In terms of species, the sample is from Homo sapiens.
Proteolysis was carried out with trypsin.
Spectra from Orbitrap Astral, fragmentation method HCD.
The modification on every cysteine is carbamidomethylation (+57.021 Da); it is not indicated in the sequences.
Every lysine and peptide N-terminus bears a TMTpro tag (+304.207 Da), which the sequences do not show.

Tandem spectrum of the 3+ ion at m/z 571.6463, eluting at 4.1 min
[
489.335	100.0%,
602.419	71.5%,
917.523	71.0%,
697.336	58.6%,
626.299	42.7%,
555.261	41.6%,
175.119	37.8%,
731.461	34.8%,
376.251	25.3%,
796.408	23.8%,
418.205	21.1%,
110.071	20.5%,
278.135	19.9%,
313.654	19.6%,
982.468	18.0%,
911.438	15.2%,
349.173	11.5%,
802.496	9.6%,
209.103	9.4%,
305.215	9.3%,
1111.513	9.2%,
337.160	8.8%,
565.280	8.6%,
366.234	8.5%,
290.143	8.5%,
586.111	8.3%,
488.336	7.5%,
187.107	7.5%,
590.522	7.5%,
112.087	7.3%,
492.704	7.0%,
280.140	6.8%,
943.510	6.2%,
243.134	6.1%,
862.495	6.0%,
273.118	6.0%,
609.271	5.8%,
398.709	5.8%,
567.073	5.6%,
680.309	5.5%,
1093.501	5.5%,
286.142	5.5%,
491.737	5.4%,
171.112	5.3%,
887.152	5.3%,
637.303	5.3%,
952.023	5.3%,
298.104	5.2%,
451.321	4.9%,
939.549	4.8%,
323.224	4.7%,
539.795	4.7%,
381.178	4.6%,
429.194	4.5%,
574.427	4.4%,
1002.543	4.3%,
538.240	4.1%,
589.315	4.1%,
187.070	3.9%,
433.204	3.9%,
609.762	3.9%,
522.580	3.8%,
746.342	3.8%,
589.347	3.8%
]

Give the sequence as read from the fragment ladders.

The precursor is at m/z 571.6463, its charge is 3+, and its neutral mass is 1711.917 Da.

y series, C-terminal end first, starting from the mass of water plus a proton (19.018):
y1 175.119: +156.101 = R
y2 290.143: +115.024 = D
y3 418.205: +128.062 = Q
y4 555.261: +137.056 = H
y5 626.299: +71.038 = A
y6 697.336: +71.037 = A
y7 796.408: +99.072 = V
y8 911.438: +115.030 = D
y9 982.468: +71.030 = A
y10 1111.513: +129.045 = E
How far from the last y ion to MH+? 601.41 = an unassigned stretch

b ladder, starting at 1.007 for a proton, read from the N-terminus:
b1 376.251: +375.244 = A with the terminal +304.21
b2 489.335: +113.084 = L/I
b3 602.419: +113.084 = L/I
b4 731.461: +129.042 = E
b5 802.496: +71.035 = A
b6 917.523: +115.027 = D

The spectrum is assigned to ALLEADVAAHQDR, calculated mass 1711.918 Da. The mass differences alone cannot distinguish L from I.

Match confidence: very high
Peak annotations: [(110.071, "immonium H"), (112.087, "immonium R-NH3"), (171.112, "int VA"), (175.119, "y1"), (187.070, "int AD"), (209.103, "int AH"), (243.134, "int LE"), (273.118, "y2-NH3"), (278.135, "y4++"), (280.140, "int AAH"), (286.142, "int ADV"), (290.143, "y2"), (305.215, "tag ion"), (313.654, "y5++"), (337.160, "int AHQ"), (349.173, "y6++"), (376.251, "b1"), (398.709, "y7++"), (418.205, "y3"), (489.335, "b2"), (491.737, "y9++"), (538.240, "y4-NH3"), (555.261, "y4"), (574.427, "a3"), (602.419, "b3"), (609.271, "y5-NH3"), (626.299, "y5"), (680.309, "y6-NH3"), (697.336, "y6"), (731.461, "b4"), (796.408, "y7"), (802.496, "b5"), (911.438, "y8"), (917.523, "b6"), (982.468, "y9"), (1093.501, "y10-H2O"), (1111.513, "y10")]